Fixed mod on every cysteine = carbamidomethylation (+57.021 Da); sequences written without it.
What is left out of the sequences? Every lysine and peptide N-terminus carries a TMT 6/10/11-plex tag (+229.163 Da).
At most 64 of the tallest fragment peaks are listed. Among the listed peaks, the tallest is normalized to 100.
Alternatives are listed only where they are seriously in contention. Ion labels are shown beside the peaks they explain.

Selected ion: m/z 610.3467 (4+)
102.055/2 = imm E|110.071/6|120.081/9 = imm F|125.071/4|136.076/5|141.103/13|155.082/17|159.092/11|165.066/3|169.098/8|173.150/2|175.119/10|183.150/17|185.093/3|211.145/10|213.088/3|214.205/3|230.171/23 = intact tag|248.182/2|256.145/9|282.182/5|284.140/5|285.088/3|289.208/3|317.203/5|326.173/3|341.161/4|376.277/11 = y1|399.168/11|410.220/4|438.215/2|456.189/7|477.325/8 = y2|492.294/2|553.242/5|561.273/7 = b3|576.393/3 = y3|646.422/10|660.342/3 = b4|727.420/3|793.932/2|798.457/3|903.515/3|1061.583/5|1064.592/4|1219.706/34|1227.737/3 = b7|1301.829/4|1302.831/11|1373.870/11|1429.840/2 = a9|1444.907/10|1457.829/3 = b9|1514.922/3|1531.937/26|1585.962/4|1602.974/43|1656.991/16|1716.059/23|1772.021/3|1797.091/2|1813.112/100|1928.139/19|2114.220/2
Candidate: ESDVPLKTEEFEVTK
ID confidence: 0.90
Could also be: n/a
Formula: C101[13C]12H183N20[15N]3O35; Monoisotopic mass: 2437.3561 Da; Mass error: +0.7 ppm; Cleavages seen: 7 of 14; Protein: Myeloid-derived growth factor (MYDGF, Q969H8); Location: 131-145; Organism: Homo sapiens; Measured neutral mass: 2437.358 Da

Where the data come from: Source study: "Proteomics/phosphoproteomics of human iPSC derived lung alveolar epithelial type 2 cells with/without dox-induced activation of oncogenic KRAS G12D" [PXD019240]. In terms of species, the sample is from Homo sapiens. Human iPSC-derived alveolar epithelial type 2 cells (iAEC2s) engineered with a doxycycline-inducible oncogenic KRAS G12D cassette were used to model the earliest events of lung adenocarcinoma initiation. Dox-exposed and vehicle-exposed cells were compared by TMT-labelled deep proteomics and phosphoproteomics; all eight samples were pooled in one TMT set, so every run holds both conditions. Recorded for this sample: strain: iPSC line with NKX2-1 GFP and SFTPC tdTomato reporters; material: iPSC-derived alveolar epithelial type 2 cells; genotype: doxycycline-inducible KRAS G12D in AAVS1; extract: whole proteome; tmt mix: doxycycline vs vehicle. The digesting enzyme was trypsin. Instrument: Q Exactive HF-X. These are deconvoluted peaks, so an ion of higher charge, the precursor included, can appear at its 1+ m/z.